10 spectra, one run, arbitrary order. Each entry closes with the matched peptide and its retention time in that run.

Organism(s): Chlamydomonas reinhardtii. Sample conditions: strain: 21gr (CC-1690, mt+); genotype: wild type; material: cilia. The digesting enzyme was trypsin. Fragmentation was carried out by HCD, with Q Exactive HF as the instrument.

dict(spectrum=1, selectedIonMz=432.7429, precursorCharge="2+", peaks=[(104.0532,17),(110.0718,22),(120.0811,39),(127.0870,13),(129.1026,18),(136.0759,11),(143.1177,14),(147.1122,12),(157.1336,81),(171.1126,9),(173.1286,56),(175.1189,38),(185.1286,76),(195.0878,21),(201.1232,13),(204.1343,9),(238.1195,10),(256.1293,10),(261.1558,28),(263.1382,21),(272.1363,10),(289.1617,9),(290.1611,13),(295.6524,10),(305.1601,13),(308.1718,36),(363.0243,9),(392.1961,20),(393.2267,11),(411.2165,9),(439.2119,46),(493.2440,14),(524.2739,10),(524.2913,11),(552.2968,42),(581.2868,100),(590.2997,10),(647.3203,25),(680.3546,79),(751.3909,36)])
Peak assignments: y1 +R 175.12 | y3 +AF 393.23 | y5 +GM 581.29 | y6 +V 680.35 | y7 +A 751.39 | b2 +LA 185.13 | y2-NH3 305.16 | a2 157.13 | int(AV-CO) 143.12 | int(AV) 171.11 | immonium M 104.05 | immonium F 120.08
Rank 1: LAVGMAFR (prob. 0.99)
RT (min): 71.3

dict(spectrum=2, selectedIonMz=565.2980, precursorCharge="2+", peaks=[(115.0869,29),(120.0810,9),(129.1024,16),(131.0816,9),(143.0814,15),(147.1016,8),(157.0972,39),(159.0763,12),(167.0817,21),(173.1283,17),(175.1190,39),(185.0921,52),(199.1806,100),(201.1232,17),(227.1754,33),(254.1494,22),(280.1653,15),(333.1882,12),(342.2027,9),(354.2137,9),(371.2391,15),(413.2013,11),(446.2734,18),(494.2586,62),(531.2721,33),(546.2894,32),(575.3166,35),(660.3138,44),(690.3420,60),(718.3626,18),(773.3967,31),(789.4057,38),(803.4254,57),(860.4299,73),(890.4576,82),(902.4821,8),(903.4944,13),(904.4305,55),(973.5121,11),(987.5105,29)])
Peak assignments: y1 +R 175.12 | y3 +SA 333.19 | y4 +L 446.27 | y5 +E 575.32 | y6 +D 690.34 | y7 +L 803.43 | y8 +S 890.46 | y9 +P 987.51 | y9^2+ 494.26 | b2 +AA 143.08 | a2 115.09 | int(PSLD) 413.20
Rank 1: AAPSLDELSAR (prob. 0.99)
RT (min): 58.2

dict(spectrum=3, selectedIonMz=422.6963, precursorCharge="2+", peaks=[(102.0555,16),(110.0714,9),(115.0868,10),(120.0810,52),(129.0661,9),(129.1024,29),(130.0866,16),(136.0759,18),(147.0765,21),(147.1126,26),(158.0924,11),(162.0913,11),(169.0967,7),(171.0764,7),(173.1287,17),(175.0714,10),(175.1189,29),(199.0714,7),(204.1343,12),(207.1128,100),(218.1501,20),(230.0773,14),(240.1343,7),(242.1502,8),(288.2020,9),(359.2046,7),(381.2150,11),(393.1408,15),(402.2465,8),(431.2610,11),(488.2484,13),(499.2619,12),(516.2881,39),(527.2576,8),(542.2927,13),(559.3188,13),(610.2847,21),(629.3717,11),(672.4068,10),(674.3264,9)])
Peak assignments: y1 +K 147.11 | y2 +A 218.15 | y3 +Y 381.22 | y5 +ND 610.28 | y1-H2O 129.10 | y1-NH3 130.09 | a2 207.11 | int(NDY) 393.14 | immonium F 120.08 | immonium Y 136.08
Rank 1: SFNDYAK (prob. 0.95)
RT (min): 10.3

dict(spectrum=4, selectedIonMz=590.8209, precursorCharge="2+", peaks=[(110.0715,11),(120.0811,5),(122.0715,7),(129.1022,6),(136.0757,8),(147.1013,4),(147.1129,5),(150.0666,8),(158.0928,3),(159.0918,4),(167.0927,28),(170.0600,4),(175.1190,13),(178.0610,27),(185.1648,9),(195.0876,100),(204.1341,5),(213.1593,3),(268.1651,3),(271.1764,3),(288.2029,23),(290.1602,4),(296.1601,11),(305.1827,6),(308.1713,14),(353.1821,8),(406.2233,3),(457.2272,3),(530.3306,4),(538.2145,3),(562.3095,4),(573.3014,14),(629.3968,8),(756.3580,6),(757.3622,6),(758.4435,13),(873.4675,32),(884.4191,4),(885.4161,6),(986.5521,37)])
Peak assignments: y1 +R 175.12 | y2 +L 288.20 | y4 +LE 530.33 | y5 +V 629.40 | y6 +E 758.44 | y7 +D 873.47 | y8 +L 986.55 | y9^2+ +H 562.31 | b2 +GH 195.09 | b3 +L 308.17 | y1-NH3 158.09 | y2-NH3 271.18 | b3-H2O 290.16 | a2 167.09 | int(VL-CO) 185.16 | int(VL) 213.16 | int(LDEV) 457.23 | immonium H 110.07
Rank 1: GHLDEVLELR (prob. 0.99)
RT (min): 74.7

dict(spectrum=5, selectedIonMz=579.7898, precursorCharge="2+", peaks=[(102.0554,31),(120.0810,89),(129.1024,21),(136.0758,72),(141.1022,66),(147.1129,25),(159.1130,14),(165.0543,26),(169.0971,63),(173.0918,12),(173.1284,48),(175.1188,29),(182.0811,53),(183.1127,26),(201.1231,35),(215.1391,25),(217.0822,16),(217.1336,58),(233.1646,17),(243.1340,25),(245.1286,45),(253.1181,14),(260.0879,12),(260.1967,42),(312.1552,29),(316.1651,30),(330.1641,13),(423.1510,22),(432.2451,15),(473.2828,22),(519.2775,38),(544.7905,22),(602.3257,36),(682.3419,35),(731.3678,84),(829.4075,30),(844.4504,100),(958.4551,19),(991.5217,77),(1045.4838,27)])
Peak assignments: y1 +K 147.11 | y2 +I 260.20 | y4 +GD 432.25 | y5 +S 519.28 | y6 +Y 682.34 | y7 +F 829.41 | y8 +E 958.46 | y9 +S 1045.48 | b2 +LS 201.12 | b3 +E 330.16 | y1-H2O 129.10 | b2-H2O 183.11 | b3-H2O 312.16 | a2 173.13 | int(SGD) 260.09 | int(YSGD) 423.15 | immonium E 102.06 | immonium F 120.08 | immonium Y 136.08
Rank 1: LSEFYSGDIK (prob. 0.99)
Likely interfering peptide: APFLEEQVAR (2+, m/z 580.31): b2 169.10 | y1 175.12 | b3 316.17 | y4 473.28 | y5 602.33 | y6 731.37 | y7 844.45 | y8 991.52
RT (min): 61.7

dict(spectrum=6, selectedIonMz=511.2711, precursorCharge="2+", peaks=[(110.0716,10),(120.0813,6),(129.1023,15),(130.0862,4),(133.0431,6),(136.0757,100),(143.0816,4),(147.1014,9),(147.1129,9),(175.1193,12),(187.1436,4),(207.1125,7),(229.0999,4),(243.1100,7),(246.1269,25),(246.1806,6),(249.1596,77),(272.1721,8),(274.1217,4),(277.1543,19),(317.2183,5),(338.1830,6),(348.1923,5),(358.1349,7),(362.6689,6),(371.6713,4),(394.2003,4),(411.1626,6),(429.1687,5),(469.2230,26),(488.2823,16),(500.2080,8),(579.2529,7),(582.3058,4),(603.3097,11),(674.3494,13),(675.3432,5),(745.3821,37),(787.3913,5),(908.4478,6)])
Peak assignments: y1 +K 147.11 | y2 +V 246.18 | y3 +A 317.22 | y5 +GN 488.28 | y6 +D 603.31 | y7 +A 674.35 | y8 +A 745.38 | y9 +Y 908.45 | b2 +LY 277.15 | b3 +A 348.19 | y1-H2O 129.10 | y1-NH3 130.09 | a2 249.16 | int(AA) 143.08 | int(GNA) 243.11 | int(ADGN) 358.13 | immonium Y 136.08
Rank 1: LYAADGNAVK (prob. 0.99)
RT (min): 11.8

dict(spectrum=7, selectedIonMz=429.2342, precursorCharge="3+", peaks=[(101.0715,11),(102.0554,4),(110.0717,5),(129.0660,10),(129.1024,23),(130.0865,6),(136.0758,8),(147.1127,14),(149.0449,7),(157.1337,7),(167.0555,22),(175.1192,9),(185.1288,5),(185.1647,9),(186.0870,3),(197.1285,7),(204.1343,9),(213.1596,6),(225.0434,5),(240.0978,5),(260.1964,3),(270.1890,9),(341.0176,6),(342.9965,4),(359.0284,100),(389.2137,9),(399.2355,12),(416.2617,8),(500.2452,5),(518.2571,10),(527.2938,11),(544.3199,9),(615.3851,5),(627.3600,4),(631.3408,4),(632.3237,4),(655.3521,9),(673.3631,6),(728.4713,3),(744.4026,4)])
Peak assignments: y1 +K 147.11 | y2 +G 204.13 | y4 +GQ 389.21 | y5 +E 518.26 | y6 +L 631.34 | b2 +RL 270.19 | b3 +E 399.24 | b4 +Q 527.29 | b5 +Q 655.35 | y1-H2O 129.10 | y1-NH3 130.09 | y5-H2O 500.25 | a5 627.36 | immonium Q 101.07 | immonium E 102.06
Rank 1: RLEQQLEGQGK (prob. 0.99)
RT (min): 8.1

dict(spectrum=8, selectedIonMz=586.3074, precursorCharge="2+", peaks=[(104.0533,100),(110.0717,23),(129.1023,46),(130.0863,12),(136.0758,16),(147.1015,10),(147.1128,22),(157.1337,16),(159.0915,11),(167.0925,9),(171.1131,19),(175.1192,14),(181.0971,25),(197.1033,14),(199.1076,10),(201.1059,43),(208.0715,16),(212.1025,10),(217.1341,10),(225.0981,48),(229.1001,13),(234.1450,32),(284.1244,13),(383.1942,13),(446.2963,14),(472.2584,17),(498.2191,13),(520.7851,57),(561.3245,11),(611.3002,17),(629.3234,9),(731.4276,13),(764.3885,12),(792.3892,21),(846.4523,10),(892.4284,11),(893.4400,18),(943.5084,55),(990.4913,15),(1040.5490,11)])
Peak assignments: y1 +K 147.11 | y2 +S 234.15 | y4 +LV 446.30 | y5 +D 561.32 | y7 +AV 731.43 | y8 +D 846.45 | y9 +P 943.51 | y9^2+ 472.26 | y10^2+ +P 520.79 | b2 +MP 229.10 | y1-H2O 129.10 | y1-NH3 130.09 | a2 201.11 | int(AV) 171.11 | int(PDA) 284.12 | int(PDAV) 383.19 | int(PDAVD) 498.22 | int(PDAVDL) 611.30 | immonium M 104.05
Rank 1: MPPDAVDLVSK (prob. 0.99)
RT (min): 74.8

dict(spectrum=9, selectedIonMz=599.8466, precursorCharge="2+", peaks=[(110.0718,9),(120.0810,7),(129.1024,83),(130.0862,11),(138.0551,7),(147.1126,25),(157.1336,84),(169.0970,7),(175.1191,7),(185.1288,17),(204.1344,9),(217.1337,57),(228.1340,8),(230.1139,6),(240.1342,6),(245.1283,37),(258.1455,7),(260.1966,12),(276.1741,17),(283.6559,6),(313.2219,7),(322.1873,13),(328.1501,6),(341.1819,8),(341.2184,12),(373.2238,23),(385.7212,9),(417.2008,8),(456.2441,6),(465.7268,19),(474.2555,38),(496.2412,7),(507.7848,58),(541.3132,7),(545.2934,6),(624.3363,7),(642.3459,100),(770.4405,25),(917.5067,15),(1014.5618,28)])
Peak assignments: y1 +K 147.11 | y4 +PTE 474.26 | y5 +A 545.29 | y6 +P 642.35 | y7 +K 770.44 | y7^2+ 385.72 | y8 +F 917.51 | y9 +P 1014.56 | y9^2+ 507.78 | b2 +AL 185.13 | y1-H2O 129.10 | y1-NH3 130.09 | y2-H2O 258.15 | y4-H2O 456.24 | y6-H2O 624.34 | a2 157.13 | int(PA) 169.10 | int(PF-CO) 217.13 | int(PF) 245.13 | int(PTE) 328.15 | int(PFK) 373.22 | int(PAPTE) 496.24 | int(PFKPA) 541.31 | immonium F 120.08
Rank 1: ALPFKPAPTEK (prob. 0.99)
RT (min): 31.4

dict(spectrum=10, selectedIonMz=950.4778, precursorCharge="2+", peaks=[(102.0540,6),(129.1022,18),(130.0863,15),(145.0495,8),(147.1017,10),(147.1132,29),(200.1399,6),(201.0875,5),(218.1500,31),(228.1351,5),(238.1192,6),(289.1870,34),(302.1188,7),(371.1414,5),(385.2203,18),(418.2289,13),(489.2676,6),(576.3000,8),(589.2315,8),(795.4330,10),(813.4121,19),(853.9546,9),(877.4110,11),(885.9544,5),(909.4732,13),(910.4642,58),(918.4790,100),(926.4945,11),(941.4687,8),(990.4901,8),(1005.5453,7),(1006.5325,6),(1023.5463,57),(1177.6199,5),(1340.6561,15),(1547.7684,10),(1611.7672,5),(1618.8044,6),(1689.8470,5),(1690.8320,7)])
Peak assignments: y1 +K 147.11 | y2 +A 218.15 | y3 +A 289.19 | y4 +E 418.23 | y5 +A 489.27 | y6 +S 576.30 | y9 +PGM[Oxidation] 877.41 | y10 +L 990.49 | y17^2+ 885.95 | b3 +EVR 385.22 | b7 795.43 | b8 +D 910.46 | b9 +L 1023.55 | b11 +PG 1177.62 | b15 1611.77 | y1-H2O 129.10 | y1-NH3 130.09 | y2-H2O 200.14 | y9-CH4SO 813.41 | y10-CH4SO 926.49 | y17-CH4SO^2+ 853.95 | b9-H2O 1005.55 | b9-NH3 1006.53 | b15-CH4SO 1547.77 | b16-CH4SO 1618.80 | b17-CH4SO 1689.85 | a1 102.05 | p-CH4SO^2+ 918.48 | p-H2O^2+ 941.47 | int(AE) 201.09 | int(PGM[Oxidation]) 302.12 | int(PGM[Oxidation]SAE) 589.23
Rank 1: EVRPALEDLPGM[Oxidation]SAEAAK (prob. 0.99)
RT (min): 70.7